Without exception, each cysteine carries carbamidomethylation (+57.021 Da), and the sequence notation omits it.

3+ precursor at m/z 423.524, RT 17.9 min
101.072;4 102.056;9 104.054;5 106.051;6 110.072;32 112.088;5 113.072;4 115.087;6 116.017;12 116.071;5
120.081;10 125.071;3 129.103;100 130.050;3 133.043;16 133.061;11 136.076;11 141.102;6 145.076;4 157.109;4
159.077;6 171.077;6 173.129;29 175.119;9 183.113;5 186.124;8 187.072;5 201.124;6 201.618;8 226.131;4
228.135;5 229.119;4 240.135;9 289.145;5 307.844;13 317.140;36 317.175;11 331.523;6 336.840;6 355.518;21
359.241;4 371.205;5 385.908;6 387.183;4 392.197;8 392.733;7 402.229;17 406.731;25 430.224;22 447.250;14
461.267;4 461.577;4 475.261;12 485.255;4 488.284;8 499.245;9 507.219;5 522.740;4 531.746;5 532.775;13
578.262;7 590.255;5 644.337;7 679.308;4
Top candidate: RCLCTGEKGMG (99%)
Modified residues: only the fixed ones | Elemental formula: C48H85N17O17S3 | Backbone bonds with an ion: 6 of 10 | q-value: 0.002 | Measured neutral mass: 1267.550 Da | Peptide ends: one end was not made by the enzyme | Stretches of unproven order: R1-C2, G6-E7, K8-G9, M10-G11
Peak annotations:
102.056  imm. E
104.054  imm. M
112.088  imm. R-NH3
133.043  imm. C(cam)
289.145  a2
317.140  b2
392.197  y4
402.229  a3
430.224  b3
522.740  b9-H2O^2
531.746  b9^2
578.262  y6
590.255  b4
679.308  y7

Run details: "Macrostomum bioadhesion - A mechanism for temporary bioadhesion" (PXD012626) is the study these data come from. Sample organism: Macrostomum lignano. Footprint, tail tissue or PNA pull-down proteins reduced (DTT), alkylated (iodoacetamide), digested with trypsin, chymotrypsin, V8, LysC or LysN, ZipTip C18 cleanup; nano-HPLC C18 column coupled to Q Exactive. Experimental condition: strain: DV1; material: tail tissue; extract: deglycosylated. The proteins were cleaved with Lys-N. MS instrument: Q Exactive | fragmentation: HCD.